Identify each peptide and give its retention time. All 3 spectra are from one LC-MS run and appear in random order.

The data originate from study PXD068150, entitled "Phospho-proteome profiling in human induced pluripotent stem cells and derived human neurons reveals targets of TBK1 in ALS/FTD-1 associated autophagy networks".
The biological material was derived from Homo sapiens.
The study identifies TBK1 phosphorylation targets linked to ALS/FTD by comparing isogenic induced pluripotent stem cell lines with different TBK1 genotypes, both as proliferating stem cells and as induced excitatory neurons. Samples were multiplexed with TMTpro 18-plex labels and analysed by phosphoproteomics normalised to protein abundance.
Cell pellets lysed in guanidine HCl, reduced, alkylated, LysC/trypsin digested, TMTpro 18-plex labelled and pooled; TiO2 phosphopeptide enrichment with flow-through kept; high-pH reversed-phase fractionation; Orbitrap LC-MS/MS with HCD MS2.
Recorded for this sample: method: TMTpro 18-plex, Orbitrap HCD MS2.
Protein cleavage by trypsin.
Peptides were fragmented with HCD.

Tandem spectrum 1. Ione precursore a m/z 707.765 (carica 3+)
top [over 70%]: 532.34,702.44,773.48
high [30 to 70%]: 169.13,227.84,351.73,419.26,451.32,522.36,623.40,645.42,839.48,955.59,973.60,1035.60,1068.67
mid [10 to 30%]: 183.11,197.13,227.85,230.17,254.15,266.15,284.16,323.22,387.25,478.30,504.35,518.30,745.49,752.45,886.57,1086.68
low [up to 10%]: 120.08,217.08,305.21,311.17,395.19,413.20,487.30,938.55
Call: [TMTpro]-NLLGALSLPVSETAK[TMTpro] - confident, 99%
Identified fragments: 451.32: y1 +K[TMTpro], 522.36: y2 +A, 623.40: y3 +T, 752.45: y4 +E, 839.48: y5 +S, 938.55: y6 +V, 1035.60: y7 +P, 518.30: y7 2+, 419.26: b1 +[TMTpro]-N, 532.34: b2 +L, 645.42: b3 +L, 702.44: b4 +G, 773.48: b5 +A, 886.57: b6 +L, 973.60: b7 +S, 1086.68: b8 +L, 955.59: b7-H2O, 1068.67: b8-H2O, 504.35: a2, 745.49: a5, 169.13: int(PV-CO), 197.13: int(PV), 217.08: int(SE), 266.15: int(PVS-H2O), 284.16: int(PVS), 413.20: int(PVSE), 305.21: cleaved tag
RT: 196.9 min

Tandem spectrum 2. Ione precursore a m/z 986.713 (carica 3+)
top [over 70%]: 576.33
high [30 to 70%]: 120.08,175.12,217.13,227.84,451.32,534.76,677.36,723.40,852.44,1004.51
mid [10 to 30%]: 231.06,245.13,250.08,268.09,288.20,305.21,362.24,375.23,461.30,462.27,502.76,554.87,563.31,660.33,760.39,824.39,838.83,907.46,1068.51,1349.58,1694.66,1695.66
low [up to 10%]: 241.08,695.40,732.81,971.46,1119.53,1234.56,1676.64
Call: [TMTpro]-GVDFES[Phospho]S[Phospho]EDDDDDPFM[Oxidation]NTSSLR - confident, 99%
Identified fragments: 175.12: y1 +R, 288.20: y2 +L, 375.23: y3 +S, 462.27: y4 +S, 563.31: y5 +T, 677.36: y6 +N, 824.39: y7 +M[Oxidation], 971.46: y8 +F, 1068.51: y9 +P, 534.76: y9 2+, 362.24: b1 +[TMTpro]-G, 461.30: b2 +V, 576.33: b3 +D, 723.40: b4 +F, 852.44: b5 +E, 660.33: y6-NH3, 760.39: y7-CH4SO, 907.46: y8-CH4SO, 1004.51: y9-CH4SO, 502.76: y9-CH4SO 2+, 695.40: a4, 217.13: int(PF-CO), 231.06: int(DD), 245.13: int(PF), 120.08: F immonium, 305.21: cleaved tag
RT: 210.6 min

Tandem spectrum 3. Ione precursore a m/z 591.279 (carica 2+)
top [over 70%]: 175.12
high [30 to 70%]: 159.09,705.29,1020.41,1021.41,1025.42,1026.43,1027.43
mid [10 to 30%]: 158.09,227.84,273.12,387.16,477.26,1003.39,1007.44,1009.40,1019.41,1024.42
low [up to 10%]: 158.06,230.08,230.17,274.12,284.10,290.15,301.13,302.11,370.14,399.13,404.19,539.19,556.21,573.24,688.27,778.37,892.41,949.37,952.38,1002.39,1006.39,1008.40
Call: [TMTpro]-GDDWNDR - confident, 98%
Identified fragments: 175.12: y1 +R, 290.15: y2 +D, 404.19: y3 +N, 705.29: y5 +DW, 477.26: b2 +[TMTpro]-GD, 778.37: b4 +DW, 892.41: b5 +N, 1007.44: b6 +D, 158.09: y1-NH3, 273.12: y2-NH3, 387.16: y3-NH3, 573.24: y4-NH3, 688.27: y5-NH3, 230.08: int(ND), 274.12: int(DW-CO), 301.13: int(WN), 302.11: int(DW), 159.09: W immonium
RT: 89.2 min